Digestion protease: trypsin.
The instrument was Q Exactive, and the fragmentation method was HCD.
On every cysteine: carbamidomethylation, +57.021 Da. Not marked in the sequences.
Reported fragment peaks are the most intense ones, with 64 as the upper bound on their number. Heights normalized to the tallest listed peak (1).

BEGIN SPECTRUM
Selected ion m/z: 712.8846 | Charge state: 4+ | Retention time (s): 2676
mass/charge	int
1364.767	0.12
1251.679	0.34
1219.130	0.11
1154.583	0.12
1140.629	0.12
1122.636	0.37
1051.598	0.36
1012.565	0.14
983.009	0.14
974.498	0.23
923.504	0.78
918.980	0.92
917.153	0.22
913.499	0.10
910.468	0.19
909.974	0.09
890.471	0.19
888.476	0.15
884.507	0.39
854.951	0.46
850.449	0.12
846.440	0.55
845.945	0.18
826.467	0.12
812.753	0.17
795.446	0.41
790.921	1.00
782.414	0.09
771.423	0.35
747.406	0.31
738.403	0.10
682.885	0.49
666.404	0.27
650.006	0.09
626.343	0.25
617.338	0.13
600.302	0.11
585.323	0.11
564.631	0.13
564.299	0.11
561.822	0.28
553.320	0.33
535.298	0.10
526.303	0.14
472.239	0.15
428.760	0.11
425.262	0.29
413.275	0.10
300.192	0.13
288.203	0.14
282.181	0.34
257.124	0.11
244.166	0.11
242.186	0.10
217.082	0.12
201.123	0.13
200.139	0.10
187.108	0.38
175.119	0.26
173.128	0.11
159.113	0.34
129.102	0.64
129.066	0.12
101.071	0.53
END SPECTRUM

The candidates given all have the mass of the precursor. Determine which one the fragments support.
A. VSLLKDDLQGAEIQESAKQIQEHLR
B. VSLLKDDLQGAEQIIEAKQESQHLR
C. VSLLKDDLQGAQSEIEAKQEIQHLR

C, peptide VSLLKDDLQGAQSEIEAKQEIQHLR.

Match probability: 99%
Ions assigned: 101.07 is immonium Q; 129.07 is internal GA; 159.11 is a2; 173.13 is internal SL-CO; 175.12 is y1; 187.11 is b2; 200.14 is internal AK; 201.12 is internal SL; 217.08 is internal SE; 242.19 is internal LK; 257.12 is internal QGA; 282.18 is b3-H2O; 288.20 is y2; 300.19 is b3; 413.28 is b4; 425.26 is y3; 472.24 is internal LKDD; 526.30 is y8^2+; 535.30 is b10^2+; 553.32 is y4; 561.82 is y9^2+; 617.34 is y10-H2O^2+; 626.34 is y10^2+; 666.40 is y5; 682.89 is y11^2+; 738.40 is y12-H2O^2+; 747.41 is y12^2+; 771.42 is b7; 782.41 is y13-NH3^2+; 790.92 is y13^2+; 795.45 is y6; 812.75 is y21^3+; 845.95 is y14-H2O^2+; 846.44 is y14-NH3^2+; 850.45 is y22^3+; 854.95 is y14^2+; 884.51 is b8; 890.47 is y15^2+; 909.97 is y16-H2O^2+; 910.47 is y16-NH3^2+; 917.15 is y24^3+; 918.98 is y16^2+; 923.50 is y7; 974.50 is y17-NH3^2+; 983.01 is y17^2+; 1012.57 is b9; 1051.60 is y8; 1122.64 is y9; 1140.63 is b11; 1154.58 is y20^2+; 1251.68 is y10; 1364.77 is y11